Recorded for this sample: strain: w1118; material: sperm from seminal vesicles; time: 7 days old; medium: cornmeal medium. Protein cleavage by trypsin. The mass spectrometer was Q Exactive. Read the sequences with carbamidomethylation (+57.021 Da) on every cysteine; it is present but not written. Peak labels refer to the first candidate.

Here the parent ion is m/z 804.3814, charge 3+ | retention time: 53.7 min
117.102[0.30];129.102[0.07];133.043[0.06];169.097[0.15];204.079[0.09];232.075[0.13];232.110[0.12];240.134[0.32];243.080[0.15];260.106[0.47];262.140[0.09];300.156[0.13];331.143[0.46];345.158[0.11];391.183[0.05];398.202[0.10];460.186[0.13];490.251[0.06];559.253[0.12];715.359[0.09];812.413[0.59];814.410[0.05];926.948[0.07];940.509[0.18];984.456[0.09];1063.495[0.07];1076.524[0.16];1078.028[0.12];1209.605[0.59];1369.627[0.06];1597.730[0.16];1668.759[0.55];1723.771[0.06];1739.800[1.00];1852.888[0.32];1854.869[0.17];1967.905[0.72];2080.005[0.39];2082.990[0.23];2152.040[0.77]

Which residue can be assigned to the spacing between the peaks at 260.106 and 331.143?
For a gap of 71.037, the match is alanine (A), with residue mass 71.037.

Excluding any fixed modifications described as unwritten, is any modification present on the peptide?
No, none to report.

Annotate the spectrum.
y2 262.14, y3 391.18, y4 490.25, y6 715.36, y7 812.41, y8 940.51, y11 1209.61, y12 1369.63, y14 1597.73, y15 1668.76, y16 1739.80, y17 1852.89, y17++ 926.95, y18 1967.91, y18++ 984.46, y20 2152.04, y20++ 1076.52, b2 260.11, b3 331.14, b5 559.25, b8 814.41, y1-H2O 129.10, y7-NH3++ 398.20, a2 232.11, internal-CA-CO 204.08, internal-CA 232.08, internal-ALD 300.16, internal-CAL 345.16, internal-CALD 460.19, C(cam) immonium 133.04

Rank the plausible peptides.
VCALDIAANNCPGDKPPQVEDK (99%)

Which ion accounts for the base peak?
Ion: y16. m/z: 1739.800. Corresponds to the last 16 residues (AANNCPGDKPPQVEDK), charge 1+.

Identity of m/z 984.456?
The ion y18++ gives the peak at m/z 984.456; it corresponds to the last 18 residues (DIAANNCPGDKPPQVEDK), charge 2+.

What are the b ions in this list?
b2, b3, b5 and b8.